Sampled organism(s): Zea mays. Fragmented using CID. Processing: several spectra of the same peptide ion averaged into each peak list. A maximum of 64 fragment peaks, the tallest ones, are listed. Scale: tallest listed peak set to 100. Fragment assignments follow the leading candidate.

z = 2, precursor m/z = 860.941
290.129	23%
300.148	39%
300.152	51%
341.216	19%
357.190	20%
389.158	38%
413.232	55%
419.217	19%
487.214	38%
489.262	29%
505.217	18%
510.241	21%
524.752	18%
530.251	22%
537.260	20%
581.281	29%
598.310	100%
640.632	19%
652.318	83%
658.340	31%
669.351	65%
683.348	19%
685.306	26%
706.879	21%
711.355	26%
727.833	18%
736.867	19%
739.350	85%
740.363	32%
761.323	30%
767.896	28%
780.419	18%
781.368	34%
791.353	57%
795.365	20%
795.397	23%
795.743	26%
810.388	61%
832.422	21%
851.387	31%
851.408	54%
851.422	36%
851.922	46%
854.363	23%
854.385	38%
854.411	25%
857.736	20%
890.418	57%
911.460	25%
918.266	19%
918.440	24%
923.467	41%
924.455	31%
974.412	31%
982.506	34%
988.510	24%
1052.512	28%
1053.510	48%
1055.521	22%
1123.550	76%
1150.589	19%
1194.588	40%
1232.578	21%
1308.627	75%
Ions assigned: 489.262 = y4, 652.318 = y5, 739.350 = y6, 810.388 = y7, 923.467 = y8, 1052.512 = y9, 1123.550 = y10, 1194.588 = y11, 1308.627 = y12, 711.355 = y13++, 767.896 = y14++, 300.152 = b3, 413.232 = b4, 598.310 = b6, 669.351 = b7, 911.460 = b9, 982.506 = b10, 1232.578 = b12, 510.241 = b5-NH3, 581.281 = b6-NH3, 781.368 = b8-NH3, 851.922 = precursor-H2O++, 341.216 = int(IIN), 740.363 = y6 iso1
Peptide call: N(+0.98)AIINAAELASYDQVK [very high]
PTMs: deamidation on N1
Formula: C75H121N19O27
Calculated monoisotopic mass: 1719.8679 Da